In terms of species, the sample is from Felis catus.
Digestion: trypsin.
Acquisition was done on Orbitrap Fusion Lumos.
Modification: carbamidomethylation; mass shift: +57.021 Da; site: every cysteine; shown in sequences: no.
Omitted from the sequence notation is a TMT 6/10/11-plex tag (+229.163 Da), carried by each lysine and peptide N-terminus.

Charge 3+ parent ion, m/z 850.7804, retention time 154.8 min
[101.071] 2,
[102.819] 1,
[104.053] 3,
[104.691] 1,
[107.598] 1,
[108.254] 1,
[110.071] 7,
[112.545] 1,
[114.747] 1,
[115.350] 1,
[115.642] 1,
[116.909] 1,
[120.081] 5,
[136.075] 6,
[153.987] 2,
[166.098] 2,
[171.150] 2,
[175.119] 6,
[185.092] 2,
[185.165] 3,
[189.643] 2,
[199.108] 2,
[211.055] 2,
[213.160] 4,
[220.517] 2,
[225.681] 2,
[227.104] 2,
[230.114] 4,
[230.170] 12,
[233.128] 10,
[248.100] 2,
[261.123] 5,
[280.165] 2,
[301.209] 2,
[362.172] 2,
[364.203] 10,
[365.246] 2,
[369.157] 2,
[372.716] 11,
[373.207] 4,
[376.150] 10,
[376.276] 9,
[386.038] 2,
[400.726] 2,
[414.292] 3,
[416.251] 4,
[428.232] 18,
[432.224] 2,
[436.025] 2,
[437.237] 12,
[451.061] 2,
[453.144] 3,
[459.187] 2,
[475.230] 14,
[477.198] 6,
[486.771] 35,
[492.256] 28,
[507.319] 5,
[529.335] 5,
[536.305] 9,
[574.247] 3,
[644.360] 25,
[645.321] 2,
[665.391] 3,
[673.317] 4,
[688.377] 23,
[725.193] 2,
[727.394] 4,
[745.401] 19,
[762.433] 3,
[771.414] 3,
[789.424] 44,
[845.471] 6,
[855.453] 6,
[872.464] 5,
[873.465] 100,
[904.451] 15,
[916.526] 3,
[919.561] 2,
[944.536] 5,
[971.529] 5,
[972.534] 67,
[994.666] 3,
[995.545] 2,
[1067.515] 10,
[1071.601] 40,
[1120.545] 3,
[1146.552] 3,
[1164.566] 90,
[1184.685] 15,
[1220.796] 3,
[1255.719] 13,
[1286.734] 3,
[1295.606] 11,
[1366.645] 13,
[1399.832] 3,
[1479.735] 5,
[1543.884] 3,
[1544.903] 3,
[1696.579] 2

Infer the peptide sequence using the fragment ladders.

The neutral mass of the precursor (m/z 850.7804, 3+) is 2549.319 Da.

y series from the C-terminal end, starting value H2O + H+ (19.018):
y1 175.119: +156.101 = R
y? 492.256: +317.137 = a gap that could be M + W
y? 688.377: +196.121 = a gap that could be P + V
y? 789.424: +101.047 = T
y? 904.451: +115.027 = D
y? 1067.515: +163.064 = Y
y? 1164.566: +97.051 = P
y? 1295.606: +131.040 = M
y? 1366.645: +71.039 = A
y? 1479.735: +113.090 = L/I
The whole peptide (MH+) lies 1070.59 above the last y ion, matching residues not identified by this step

b series, N-terminal end first, starting from the mass of a proton (1.007):
b1 416.251: +415.244 = W with the terminal +229.16
b2 529.335: +113.084 = L/I
b3 644.360: +115.025 = D
b4 745.401: +101.041 = T
b5 873.465: +128.064 = Q
b6 972.534: +99.069 = V
b7 1071.601: +99.067 = V
b8 1184.685: +113.084 = L/I
b9 1255.719: +71.034 = A

These steps get as far as WLDTQVVLAMPYDT<gap 196.121><gap 317.137>R, leaving the gaps open. L is written for L/I.

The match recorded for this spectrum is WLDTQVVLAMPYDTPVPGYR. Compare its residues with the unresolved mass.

PV accounts for the 196.121 gap (calc. 196.121).
PGY accounts for the 317.137 gap (calc. 317.138).
Peptide mass: 2549.319 Da (calculated).

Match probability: 99%
Identified fragments: 101.071 = immonium Q; 104.053 = immonium M; 136.075 = immonium Y; 175.119 = y1; 185.165 = int. VL-CO; 199.108 = int. TP; 213.160 = int. VL; 230.114 = int. TQ; 230.170 = cleaved tag; 233.128 = int. PY-CO; 261.123 = int. PY; 376.150 = int. PYD; 416.251 = b1; 475.230 = y4-NH3; 477.198 = int. PYDT; 492.256 = y4; 529.335 = b2; 574.247 = int. PYDTP; 644.360 = b3; 673.317 = int. PYDTPV; 688.377 = y6; 727.394 = b4-H2O; 745.401 = b4; 771.414 = y7-H2O; 789.424 = y7; 845.471 = a5; 855.453 = b5-H2O; 873.465 = b5; 904.451 = y8; 944.536 = a6; 972.534 = b6; 1067.515 = y9; 1071.601 = b7; 1146.552 = y10-H2O; 1164.566 = y10; 1184.685 = b8; 1255.719 = b9; 1295.606 = y11; 1366.645 = y12; 1479.735 = y13